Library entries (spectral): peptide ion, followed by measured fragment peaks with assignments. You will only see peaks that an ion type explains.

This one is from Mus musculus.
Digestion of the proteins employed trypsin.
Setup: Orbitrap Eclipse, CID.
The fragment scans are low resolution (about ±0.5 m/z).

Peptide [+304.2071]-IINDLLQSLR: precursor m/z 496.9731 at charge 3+
peak 437.4 / 100 b_5++
peak 616.6 / 63 y_5+
peak 760.5 / 46 b_4+
peak 873.6 / 35 b_5+
peak 375.3 / 23 y_3+
peak 503.4 / 20 y_4+ or a_2+
peak 380.8 / 17 b_4++
peak 308.8 / 12 y_5++
peak 601.6 / 11 b_8++
peak 761.5 / 8 b_4+ 13C
peak 418.3 / 7 b_1+
peak 874.6 / 6 b_5+ 13C
peak 288.3 / 6 y_2+
peak 557.9 / 5 b_7++
peak 365.3 / 5 y_6++
peak 175.1 / 4 y_1+
peak 592.4 / 3 b_8-H2O++
peak 645.4 / 3 b_3+
peak 252.2 / 3 y_4++
peak 598.4 / 3 y_5-H2O+
peak 856.6 / 3 b_5-NH3+
peak 376.5 / 3 y_3+ 13C
peak 986.8 / 3 b_6+
peak 658.1 / 2 b_9++
Certainty: 99%

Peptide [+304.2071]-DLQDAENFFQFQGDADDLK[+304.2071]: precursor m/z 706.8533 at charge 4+
peak 451.5 / 100 y_1+
peak 619.6 / 42 b_8++
peak 794.6 / 27 y_4+ or y_11++
peak 1131.3 / 22 b_17++
peak 830.5 / 18 b_11++ or b_5-NH3+
peak 692.9 / 15 b_9++
peak 776.7 / 13 b_4+ or y_4-H2O+
peak 564.7 / 13 y_2+
peak 748.3 / 13 b_10-H2O++
peak 980.8 / 11 y_6+ or b_14++
peak 976.5 / 11 b_6+
peak 757.1 / 10 b_10++
peak 1237.8 / 10 b_8+
peak 489.1 / 9 b_6++
peak 1016.2 / 9 b_15++ or y_15-H2O++
peak 656.9 / 7 y_9++
peak 679.5 / 6 y_3+
Certainty: 99%